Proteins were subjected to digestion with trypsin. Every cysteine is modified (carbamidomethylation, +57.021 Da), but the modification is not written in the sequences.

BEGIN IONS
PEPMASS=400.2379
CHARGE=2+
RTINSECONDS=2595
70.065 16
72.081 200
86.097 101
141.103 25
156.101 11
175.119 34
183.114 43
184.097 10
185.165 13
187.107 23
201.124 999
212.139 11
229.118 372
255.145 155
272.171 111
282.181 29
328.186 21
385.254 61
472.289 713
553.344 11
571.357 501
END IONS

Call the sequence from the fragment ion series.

The precursor ion at m/z 400.2379 carries charge 2+, so its neutral mass is 798.461 Da.

y series, C-terminal end first, starting from the mass of water plus a proton (19.018):
y1 175.119: +156.101 = R
y2 272.171: +97.052 = P
y3 385.254: +113.083 = L/I
y4 472.289: +87.035 = S
y5 571.357: +99.068 = V
The gap from the last y ion to the whole peptide (MH+) is 228.11, which corresponds to maybe D + L/I, or E + V, or M + P; order not shown

With a proton (1.007) as the starting point, the b ladder from the N-terminus reads:
b2 229.118: +228.111 = maybe D + L/I, or E + V, or M + P; order not shown
b3 328.186: +99.068 = V

From these steps alone: {228.111}VSLPR. I and L are not distinguished.

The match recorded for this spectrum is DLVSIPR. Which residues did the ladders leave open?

Gap 228.111 -> DL (228.111)
Whole peptide: calculated 798.460 Da, measured 798.461.

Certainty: near certain, 99%
Annotated peaks:
mz,ion
201.124,a2
472.289,y4
571.357,y5
229.118,b2
72.081,immonium V
255.145,y2-NH3
272.171,y2
86.097,immonium L/I
385.254,y3
175.119,y1
187.107,VS internal
328.186,b3
70.065,immonium P
553.344,y5-H2O